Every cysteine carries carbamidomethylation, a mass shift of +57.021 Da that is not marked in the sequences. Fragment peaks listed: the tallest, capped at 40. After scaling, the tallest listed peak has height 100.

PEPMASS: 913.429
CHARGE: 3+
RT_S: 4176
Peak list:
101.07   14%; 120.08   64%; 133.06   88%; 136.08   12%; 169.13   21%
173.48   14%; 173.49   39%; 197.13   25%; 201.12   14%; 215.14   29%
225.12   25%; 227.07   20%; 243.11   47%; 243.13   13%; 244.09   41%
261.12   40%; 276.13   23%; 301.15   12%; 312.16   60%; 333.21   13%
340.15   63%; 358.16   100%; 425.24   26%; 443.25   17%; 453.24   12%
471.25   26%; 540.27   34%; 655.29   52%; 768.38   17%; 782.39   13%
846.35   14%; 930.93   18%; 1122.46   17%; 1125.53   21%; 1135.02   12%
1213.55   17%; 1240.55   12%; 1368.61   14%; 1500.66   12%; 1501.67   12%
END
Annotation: 133.06 y1, 261.12 y2, 1213.55 y10, 1500.66 y13, 243.13 b2, 358.16 b3, 471.25 b4, 782.39 b7, 1125.53 b10, 243.11 y2-H2O, 244.09 y2-NH3, 225.12 b2-H2O, 340.15 b3-H2O, 453.24 b4-H2O, 215.14 a2, 443.25 a4, 169.13 internal PV-CO, 197.13 internal PV, 201.12 internal IS, 276.13 internal FQ, 312.16 internal PVD, 425.24 internal DLPV, 540.27 internal PVDLD, 655.29 internal PVDLDD, 101.07 Imm-Q, 120.08 Imm-F, 1501.67 y13 M+1
ID: ELDLPVDLDDISEADLDHPDLFQN - probable
Mods: none
Chemical formula: C119H180N28O46
Calculated mass: 2737.2607 Da
Intensity explained: 81%
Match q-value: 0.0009
From protein: Secretogranin-2 (SCG2, P13521)
Protein positions: 384-407
Specificity: one end was not made by the enzyme

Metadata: Sample origin: Homo sapiens. Sample details: strain: SH-SY5Y; material: conditioned culture medium (secretome); genotype: wild type; medium: serum-free RPMI. The peptides come from proteins digested with trypsin. Fragmentation by HCD; spectra measured on Orbitrap Fusion.